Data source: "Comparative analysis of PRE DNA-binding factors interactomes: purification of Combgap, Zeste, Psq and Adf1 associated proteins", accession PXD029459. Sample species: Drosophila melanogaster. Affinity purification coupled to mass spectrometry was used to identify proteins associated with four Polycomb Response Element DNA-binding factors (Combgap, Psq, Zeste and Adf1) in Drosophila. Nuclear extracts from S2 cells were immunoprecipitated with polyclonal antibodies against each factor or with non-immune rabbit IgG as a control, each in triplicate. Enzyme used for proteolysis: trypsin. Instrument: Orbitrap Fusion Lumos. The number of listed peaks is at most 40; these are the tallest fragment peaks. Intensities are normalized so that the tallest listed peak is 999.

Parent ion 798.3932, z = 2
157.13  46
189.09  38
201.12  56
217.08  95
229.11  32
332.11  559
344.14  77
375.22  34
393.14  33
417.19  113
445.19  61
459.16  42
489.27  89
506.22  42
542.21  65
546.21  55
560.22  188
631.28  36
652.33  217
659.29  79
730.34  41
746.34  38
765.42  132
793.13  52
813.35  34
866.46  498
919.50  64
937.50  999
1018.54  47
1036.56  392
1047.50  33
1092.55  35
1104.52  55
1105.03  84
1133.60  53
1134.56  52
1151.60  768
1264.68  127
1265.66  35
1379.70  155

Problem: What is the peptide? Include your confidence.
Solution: TDDIDVATLYNDLK (prob. 0.99)

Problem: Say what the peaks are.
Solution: 937.50 y8, 1151.60 y10, 332.11 b3, 866.46 y7, 1036.56 y9, 652.33 y5, 560.22 b5, 1379.70 y12, 765.42 y6, 1264.68 y11, 417.19 a4, 217.08 b2, 489.27 y4, 659.29 b6, 344.14 int(DDI), 542.21 b5-H2O, 919.50 y8-H2O, 445.19 b4, 1134.56 y10-NH3, 1018.54 y9-H2O, 506.22 int(LYND), 189.09 a2, 813.35 b8-H2O, 375.22 y3

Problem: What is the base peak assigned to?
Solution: m/z 937.50 = y8; the last 8 residues (ATLYNDLK), charge 1+.